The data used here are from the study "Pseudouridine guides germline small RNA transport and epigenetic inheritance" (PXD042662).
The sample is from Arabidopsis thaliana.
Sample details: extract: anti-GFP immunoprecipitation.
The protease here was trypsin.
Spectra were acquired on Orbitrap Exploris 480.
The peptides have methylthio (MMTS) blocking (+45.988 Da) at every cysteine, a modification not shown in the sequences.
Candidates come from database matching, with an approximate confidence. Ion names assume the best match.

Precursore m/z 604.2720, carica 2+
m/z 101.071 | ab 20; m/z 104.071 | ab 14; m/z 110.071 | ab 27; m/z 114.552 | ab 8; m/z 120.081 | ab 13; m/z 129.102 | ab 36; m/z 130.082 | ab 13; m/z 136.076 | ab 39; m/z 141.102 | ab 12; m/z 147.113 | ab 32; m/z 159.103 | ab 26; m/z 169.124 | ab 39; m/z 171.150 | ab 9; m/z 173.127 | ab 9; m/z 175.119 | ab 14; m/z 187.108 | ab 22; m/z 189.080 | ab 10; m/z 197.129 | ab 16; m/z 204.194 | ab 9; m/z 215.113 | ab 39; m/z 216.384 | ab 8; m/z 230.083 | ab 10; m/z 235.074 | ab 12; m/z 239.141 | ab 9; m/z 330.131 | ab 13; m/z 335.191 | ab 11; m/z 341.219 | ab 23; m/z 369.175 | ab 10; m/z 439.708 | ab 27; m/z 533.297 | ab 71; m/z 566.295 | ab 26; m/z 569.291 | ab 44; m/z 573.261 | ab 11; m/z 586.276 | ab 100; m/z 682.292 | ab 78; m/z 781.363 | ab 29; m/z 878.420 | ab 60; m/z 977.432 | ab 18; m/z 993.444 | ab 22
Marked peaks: {"147.11": "y1 +K", "335.19": "y3 +TS", "533.30": "y5 +PT", "682.29": "y6 +C", "781.36": "y7 +V", "878.42": "y8 +P", "439.71": "y8++", "993.44": "y9 +D", "330.13": "b3 +VDD", "129.10": "y1-H2O", "187.11": "a2"}
Likeliest peptide: VDDPVCPTTSK (0.99)
PTMs: only the fixed ones | Elemental formula: C49H82N12O19S2 | Theoretical neutral mass: 1206.5261 Da | Cleavages seen: 7 of 10 | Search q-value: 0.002 | Neutral mass: 1206.529 Da